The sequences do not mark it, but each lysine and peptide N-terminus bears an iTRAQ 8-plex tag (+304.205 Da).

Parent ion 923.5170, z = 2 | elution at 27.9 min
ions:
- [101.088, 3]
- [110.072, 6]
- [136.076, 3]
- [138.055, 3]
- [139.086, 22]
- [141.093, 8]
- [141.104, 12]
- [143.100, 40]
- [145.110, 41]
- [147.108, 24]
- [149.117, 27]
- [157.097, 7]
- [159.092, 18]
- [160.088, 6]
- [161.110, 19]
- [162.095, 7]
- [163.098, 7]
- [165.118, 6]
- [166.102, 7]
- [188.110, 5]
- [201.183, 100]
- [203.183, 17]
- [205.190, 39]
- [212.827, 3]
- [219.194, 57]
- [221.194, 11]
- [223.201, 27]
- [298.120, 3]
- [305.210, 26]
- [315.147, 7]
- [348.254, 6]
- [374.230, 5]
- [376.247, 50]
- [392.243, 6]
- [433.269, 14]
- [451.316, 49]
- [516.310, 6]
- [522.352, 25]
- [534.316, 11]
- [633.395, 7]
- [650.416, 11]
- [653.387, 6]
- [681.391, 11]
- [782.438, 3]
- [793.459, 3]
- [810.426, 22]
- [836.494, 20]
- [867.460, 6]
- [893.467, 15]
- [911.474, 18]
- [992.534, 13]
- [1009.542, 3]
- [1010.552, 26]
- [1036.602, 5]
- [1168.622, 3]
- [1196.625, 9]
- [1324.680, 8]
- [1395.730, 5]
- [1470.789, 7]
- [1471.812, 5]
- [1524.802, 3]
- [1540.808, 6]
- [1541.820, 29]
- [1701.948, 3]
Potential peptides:
#1 AGTFETVWQAK	99%
Explained intensity: 40% | Backbone bonds with an ion: 10 of 10 | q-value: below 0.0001 | Source protein: Cannabinoid receptor interacting protein 1a (A0A3Q1GV93) | Residues: 112-122
Marked peaks:
| m/z | ion |
|---|---|
| 159.092 | immonium W |
| 305.210 | cleaved tag |
| 348.254 | a1 |
| 376.247 | b1 |
| 433.269 | b2 |
| 451.316 | y1 |
| 516.310 | b3-H2O |
| 522.352 | y2 |
| 534.316 | b3 |
| 633.395 | y3-NH3 |
| 650.416 | y3 |
| 653.387 | a4 |
| 681.391 | b4 |
| 782.438 | a5 |
| 810.426 | b5 |
| 836.494 | y4 |
| 893.467 | b6-H2O |
| 911.474 | b6 |
| 992.534 | b7-H2O |
| 1010.552 | b7 |
| 1036.602 | y6 |
| 1168.622 | a8 |
| 1196.625 | b8 |
| 1324.680 | b9 |
| 1395.730 | b10 |
| 1470.789 | y10 |

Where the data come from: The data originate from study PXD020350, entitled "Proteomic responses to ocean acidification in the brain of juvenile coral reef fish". Material from Acanthochromis polyacanthus was analysed. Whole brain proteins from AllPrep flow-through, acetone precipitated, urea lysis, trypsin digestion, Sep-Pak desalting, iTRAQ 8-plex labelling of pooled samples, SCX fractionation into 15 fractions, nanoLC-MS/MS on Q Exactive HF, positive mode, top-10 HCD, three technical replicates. The sample: material: whole brain; time: juvenile, 5 weeks old; extract: protein, tryptic peptides, SCX fractionated; mixed channels: control and elevated CO2 (short-term, long-term, inter-generational) for sensitive and tolerant parental phenotypes. Protease used: trypsin. Instrument = Q Exactive HF.